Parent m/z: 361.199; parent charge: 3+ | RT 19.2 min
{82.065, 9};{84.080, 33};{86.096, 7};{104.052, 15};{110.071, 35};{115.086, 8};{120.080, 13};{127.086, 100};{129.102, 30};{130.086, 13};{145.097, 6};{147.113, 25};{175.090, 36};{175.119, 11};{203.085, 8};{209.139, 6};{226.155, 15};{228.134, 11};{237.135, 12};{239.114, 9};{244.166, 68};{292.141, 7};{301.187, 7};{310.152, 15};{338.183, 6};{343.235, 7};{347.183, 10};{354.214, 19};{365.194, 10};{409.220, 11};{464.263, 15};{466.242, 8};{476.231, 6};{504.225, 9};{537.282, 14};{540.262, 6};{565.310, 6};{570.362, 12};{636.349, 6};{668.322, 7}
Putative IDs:
- AMATHVQVPK	secure
Modified residues: none | Chemical formula: C47H80N14O13S | Monoisotopic mass: 1080.5750 Da | Matched intensity: 60% | Precursor neutral mass: 1080.575 Da
Annotation: y2 244.166; a2 175.090; immonium H 110.071; immonium K-NH3 84.080; y1-H2O 129.102; y1 147.113; y6++ 354.214; internal-ATH 310.152; immonium M 104.052; y2-H2O 226.155; internal-HVQV 464.263; y1-NH3 130.086; y5 570.362; internal-ATHV 409.220; internal-HVQ 365.194; internal-THVQ 466.242; b2 203.085; internal-ATH-H2O 292.141; y3 343.235; internal-THV 338.183

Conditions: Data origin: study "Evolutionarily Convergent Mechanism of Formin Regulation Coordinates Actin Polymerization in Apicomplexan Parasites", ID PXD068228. The sample was obtained from Toxoplasma gondii ME49. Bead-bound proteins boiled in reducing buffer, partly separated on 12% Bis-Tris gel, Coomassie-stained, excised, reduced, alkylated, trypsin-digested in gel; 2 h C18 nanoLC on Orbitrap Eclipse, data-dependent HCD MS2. Conditions of this sample: strain: ME49; extract: in-gel tryptic digest. For digestion, trypsin was used. Acquisition was done on Orbitrap Eclipse.